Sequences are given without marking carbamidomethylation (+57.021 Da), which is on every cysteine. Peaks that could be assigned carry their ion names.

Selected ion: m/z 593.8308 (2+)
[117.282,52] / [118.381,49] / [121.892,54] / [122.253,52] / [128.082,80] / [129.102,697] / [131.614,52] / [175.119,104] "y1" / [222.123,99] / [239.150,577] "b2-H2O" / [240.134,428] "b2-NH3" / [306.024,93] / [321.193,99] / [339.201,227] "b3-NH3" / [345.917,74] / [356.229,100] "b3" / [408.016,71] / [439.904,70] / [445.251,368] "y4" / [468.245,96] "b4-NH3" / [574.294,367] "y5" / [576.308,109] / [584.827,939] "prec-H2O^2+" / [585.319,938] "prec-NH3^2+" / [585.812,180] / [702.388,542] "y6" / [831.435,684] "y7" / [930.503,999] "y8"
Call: QKVEKEAQAR
Confidence in the match: 99%
Modified residues: none | Molecular formula: C49H87N17O17 | Monoisotopic mass: 1185.6466 Da | Error: +0.4 ppm | Bond coverage: 6 of 9 | Measured neutral mass: 1185.647 Da | Order not fixed by the main ion series: Q1-K2, A7-A9

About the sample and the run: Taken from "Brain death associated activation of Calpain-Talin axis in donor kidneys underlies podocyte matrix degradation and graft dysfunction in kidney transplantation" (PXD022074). This sample is of Homo sapiens origin. Conditions of this sample: run type: fraction series; material: kidney cortex biopsy, pooled; fraction: gel slice 12. Digestion: trypsin. Acquisition was done on Q Exactive HF.